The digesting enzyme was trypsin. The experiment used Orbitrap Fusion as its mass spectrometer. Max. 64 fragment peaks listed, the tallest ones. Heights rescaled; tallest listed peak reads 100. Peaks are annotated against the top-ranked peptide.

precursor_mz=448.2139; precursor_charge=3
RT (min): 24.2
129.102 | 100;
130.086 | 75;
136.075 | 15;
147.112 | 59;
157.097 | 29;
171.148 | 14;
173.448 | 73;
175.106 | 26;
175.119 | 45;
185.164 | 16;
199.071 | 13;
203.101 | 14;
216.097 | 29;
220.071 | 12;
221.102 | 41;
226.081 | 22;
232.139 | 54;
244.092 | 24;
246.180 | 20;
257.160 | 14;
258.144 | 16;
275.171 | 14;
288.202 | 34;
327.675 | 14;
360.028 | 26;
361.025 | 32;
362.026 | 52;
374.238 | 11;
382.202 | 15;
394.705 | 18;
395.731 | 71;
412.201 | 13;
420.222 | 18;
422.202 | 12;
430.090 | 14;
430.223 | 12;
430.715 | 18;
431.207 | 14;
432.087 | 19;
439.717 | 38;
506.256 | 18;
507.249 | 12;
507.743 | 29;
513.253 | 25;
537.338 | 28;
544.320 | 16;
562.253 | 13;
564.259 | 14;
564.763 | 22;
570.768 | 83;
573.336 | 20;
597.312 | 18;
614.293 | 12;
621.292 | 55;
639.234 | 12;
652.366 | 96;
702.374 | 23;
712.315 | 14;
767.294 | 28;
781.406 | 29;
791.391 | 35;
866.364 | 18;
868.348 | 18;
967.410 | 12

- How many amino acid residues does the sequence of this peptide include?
  Number of residues: 12.

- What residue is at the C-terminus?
  K, lysine.

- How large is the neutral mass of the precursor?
  It is 1341.620 Da, since (m/z − 1.00728) × 3 gives that value.

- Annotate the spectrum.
  y1-H2O at 129.102, y1-NH3 at 130.086, y1 at 147.112, a2 at 175.106, b2 at 203.101, y2-H2O at 257.160, y2-NH3 at 258.144, y2 at 275.171, y3 at 374.238, y7++ at 420.222, y9++ at 513.253, y10-NH3++ at 562.253, y10++ at 570.768, y5 at 573.336, y11++ at 621.292, y6 at 702.374

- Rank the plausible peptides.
  TTDADHEAQVQK (very strong)

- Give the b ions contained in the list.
  b2.

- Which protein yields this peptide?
  Methionine--tRNA ligase (metG, C0CV54, [Clostridium] asparagiforme), residues 99 to 110 (other genes whose proteins hold it: 1).